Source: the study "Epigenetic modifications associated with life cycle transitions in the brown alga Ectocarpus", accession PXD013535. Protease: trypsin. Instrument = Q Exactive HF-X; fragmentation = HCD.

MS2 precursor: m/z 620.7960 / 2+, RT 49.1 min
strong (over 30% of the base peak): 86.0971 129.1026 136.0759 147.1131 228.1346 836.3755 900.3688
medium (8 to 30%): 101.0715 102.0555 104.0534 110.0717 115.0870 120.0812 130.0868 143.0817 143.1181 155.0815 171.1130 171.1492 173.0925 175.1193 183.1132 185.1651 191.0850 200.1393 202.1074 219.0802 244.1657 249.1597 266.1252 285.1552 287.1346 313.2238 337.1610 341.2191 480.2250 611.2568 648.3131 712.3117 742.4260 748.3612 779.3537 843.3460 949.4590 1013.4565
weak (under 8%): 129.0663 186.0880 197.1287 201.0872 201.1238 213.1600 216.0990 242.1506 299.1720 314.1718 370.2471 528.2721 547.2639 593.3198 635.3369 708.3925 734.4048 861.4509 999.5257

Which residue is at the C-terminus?
Arginine, symbol R.

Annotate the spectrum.
175.1193 is y1 +R, 480.2250 is y4 +SM(ox)A, 611.2568 is y5 +M, 712.3117 is y6 +T, 843.3460 is y7 +M, 900.3688 is y8 +G, 1013.4565 is y9 +I, 129.0663 is b2 +AG, 228.1346 is b3 +V, 341.2191 is b4 +I, 547.2639 is y5-CH4SO, 648.3131 is y6-CH4SO, 779.3537 is y7-CH4SO, 836.3755 is y8-CH4SO, 949.4590 is y9-CH4SO, 101.0715 is a2, 200.1393 is a3, 313.2238 is a4, 86.0971 is imm L/I, 104.0534 is imm M

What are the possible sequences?
AGVIGMTMSM(ox)AR (good, 95%)

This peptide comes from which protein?
3-oxoacyl-[acyl-carrier-protein] reductase (Esi_0002_0211, D7FQ82), residues 205 to 216.

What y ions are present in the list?
y1, y4, y5, y6, y7, y8 and y9.